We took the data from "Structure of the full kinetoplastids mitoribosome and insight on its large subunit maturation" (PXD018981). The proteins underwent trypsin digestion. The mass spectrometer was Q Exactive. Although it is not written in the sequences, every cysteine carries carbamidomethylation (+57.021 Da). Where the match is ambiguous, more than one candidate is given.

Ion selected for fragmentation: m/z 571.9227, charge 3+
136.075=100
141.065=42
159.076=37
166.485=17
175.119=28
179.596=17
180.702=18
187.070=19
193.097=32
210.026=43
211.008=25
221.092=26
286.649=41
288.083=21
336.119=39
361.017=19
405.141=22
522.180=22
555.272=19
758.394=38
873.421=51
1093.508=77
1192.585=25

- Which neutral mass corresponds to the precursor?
  Applying (m/z − 1.00728) × 3 yields 1712.746 Da.

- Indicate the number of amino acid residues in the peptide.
  A total of 15 residues.

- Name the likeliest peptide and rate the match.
  ADDGYVGYDSVPYHR
Assignment confidence: confident, 99%
Lower-ranked matches: none in contention

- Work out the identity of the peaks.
  175.119 is y1, 286.649 is y4^2, 758.394 is y6, 873.421 is y7, 1093.508 is y9, 1192.585 is y10, 187.070 is b2, 522.180 is b5, 555.272 is y4-NH3, 159.076 is a2, 193.097 is internal GY-CO, 221.092 is internal GY, 288.083 is internal DDG, 336.119 is internal DGY, 136.075 is Y immonium

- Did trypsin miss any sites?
  It has none.

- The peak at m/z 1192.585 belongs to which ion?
  What appears at m/z 1192.585 is y10, namely the last 10 residues (VGYDSVPYHR), charge 1+.

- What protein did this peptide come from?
  Uncharacterized protein (C3747_22g93, A0A2V2XD18, Trypanosoma cruzi), residues 131 to 145; the same sequence is also encoded elsewhere (other genes: 2).

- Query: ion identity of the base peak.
  The peak at m/z 136.075 is Y immonium: the immonium ion of tyrosine.